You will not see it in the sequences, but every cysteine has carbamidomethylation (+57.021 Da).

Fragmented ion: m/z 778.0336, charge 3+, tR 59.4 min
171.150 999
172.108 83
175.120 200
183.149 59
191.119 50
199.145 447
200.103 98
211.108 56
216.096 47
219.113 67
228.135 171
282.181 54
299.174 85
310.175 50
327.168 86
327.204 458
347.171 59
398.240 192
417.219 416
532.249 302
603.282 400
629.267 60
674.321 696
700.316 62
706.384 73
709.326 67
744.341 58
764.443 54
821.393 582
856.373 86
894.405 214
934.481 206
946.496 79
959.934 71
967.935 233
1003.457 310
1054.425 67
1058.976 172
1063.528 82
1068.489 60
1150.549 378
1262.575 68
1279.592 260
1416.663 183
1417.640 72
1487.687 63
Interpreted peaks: 175.120 y(1) +R, 417.219 y(3) +NQ, 532.249 y(4) +D, 603.282 y(5) +A, 674.321 y(6) +A, 821.393 y(7) +F, 934.481 y(8) +L, 1063.528 y(9) +E, 1150.549 y(10) +S, 1279.592 y(11) +E, 1416.663 y(12) +H, 1487.687 y(13) +A, 744.341 y(13)^2, 894.405 y(16)^2 +GNE, 967.935 y(17)^2 +F, 1003.457 y(18)^2 +A, 199.145 b(2) +VV, 327.204 b(3) +Q, 398.240 b(4) +A, 1262.575 y(11)-NH3, 700.316 y(12)-NH3^2, 1058.976 y(19)-NH3^2, 310.175 b(3)-NH3, 171.150 a(2), 172.108 int. QA-CO, 191.119 int. AF-CO, 200.103 int. QA, 219.113 int. AF, 228.135 int. VQ, 299.174 int. VQA, 347.171 int. QAF
Possible identities:
1. VVQAFGNEAHESELFAADNQR (99%)
PTMs: none; Elemental formula: C100H150N30O35; Monoisotopic mass: 2331.0880 Da; Error: -3.9 ppm; Matched intensity: 89%; Cleavages seen: 16 of 20; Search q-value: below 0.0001; Protein match: ABC transporter related protein (Pden_4200, A1B9S0); Location: 205-225; Residues the ladder does not order: G6-E8, N19-Q20

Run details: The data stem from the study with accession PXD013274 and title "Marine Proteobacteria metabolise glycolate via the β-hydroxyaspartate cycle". The biological source of the sample is Paracoccus denitrificans PD1222. Conditions of this sample: strain: PD1222; material: cells; time: mid-exponential phase; extract: SDS lysate, tryptic peptides (SP3). The peptides come from proteins digested with trypsin. Analysis was carried out on Q Exactive.